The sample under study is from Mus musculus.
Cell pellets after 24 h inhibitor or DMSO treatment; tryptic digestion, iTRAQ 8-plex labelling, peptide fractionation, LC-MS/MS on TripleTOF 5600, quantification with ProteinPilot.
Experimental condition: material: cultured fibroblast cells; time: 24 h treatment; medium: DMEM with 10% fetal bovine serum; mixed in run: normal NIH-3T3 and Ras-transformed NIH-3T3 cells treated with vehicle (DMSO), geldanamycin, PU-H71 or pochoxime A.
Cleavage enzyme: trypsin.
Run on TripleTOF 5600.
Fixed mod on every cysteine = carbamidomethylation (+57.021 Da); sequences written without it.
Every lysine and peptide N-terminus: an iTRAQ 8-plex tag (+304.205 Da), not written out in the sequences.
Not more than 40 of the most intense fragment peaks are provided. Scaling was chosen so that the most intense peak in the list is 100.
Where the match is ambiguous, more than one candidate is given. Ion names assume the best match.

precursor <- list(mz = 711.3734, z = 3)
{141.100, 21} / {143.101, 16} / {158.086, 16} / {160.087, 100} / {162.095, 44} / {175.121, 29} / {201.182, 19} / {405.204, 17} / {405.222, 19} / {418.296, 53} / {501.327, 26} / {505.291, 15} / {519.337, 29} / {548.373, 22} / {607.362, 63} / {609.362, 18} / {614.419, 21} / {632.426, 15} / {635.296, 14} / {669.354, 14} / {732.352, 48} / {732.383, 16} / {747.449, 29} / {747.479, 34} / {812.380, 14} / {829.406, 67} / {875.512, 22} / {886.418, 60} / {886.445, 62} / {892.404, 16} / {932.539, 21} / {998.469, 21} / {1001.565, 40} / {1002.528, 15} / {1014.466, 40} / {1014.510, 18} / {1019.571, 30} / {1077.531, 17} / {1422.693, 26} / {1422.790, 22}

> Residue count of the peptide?
Its length is 17 residues.

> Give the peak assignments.
175.121 y1 +R; 405.204 y3 +TE; 635.296 y5 +TE; 732.352 y6 +P; 829.406 y7 +P; 886.418 y8 +G; 1014.466 y9 +Q; 418.296 b1 +L; 519.337 b2 +T; 632.426 b3 +L; 747.449 b4 +D; 875.512 b5 +Q; 932.539 b6 +G; 1019.571 b7 +S; 812.380 y7-NH3; 501.327 b2-H2O; 614.419 b3-H2O; 1001.565 b7-H2O; 1002.528 b7-NH3

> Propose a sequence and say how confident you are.
LTLDQGSVQGPPTETER
Estimated confidence: very strong
Close rivals: none

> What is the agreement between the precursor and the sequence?
The theoretical m/z is 711.3761, which gives an error of -3.8 ppm.

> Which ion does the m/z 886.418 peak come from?
The annotation at m/z 886.418 is y8, which stands for the last 8 residues (GPPTETER), charge 1+.